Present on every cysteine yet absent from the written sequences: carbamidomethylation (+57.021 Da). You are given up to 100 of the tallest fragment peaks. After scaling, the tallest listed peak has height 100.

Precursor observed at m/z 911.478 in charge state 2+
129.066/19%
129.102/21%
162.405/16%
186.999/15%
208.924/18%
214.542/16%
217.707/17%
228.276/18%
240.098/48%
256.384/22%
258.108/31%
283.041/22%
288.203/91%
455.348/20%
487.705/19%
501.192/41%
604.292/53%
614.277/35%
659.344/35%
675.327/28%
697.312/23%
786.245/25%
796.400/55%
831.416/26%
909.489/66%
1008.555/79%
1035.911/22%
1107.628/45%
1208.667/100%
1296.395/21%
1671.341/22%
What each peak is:
288.203,y2
659.344,y6
796.400,y7
909.489,y8
1008.555,y9
1107.628,y10
1208.667,y11
258.108,b2
501.192,b4
614.277,b5
240.098,b2-H2O
697.312,b6-H2O
What it could be: {"[+42.0106]-SQENLTVVLHAQGDLR": "99%"}
Mods: acetylation on the N-terminus
Elemental formula: C77H128N24O27
Intensity explained: 61%
Bond coverage: 9 of 15
Source protein: Sorbitol dehydrogenase (SORD, A0A671VAM2)
Protein's organism: Sparus aurata
Measured neutral mass: 1820.941 Da
Stretches of unproven order: S1-Q2, E3-N4, A11-D14, L15-R16

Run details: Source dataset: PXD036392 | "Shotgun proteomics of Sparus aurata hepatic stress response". The sample material stems from Sparus aurata. The sample: material: liver; trial: overcrowding; time: 54 days. Digested with trypsin. Note that the instrument was Q Exactive.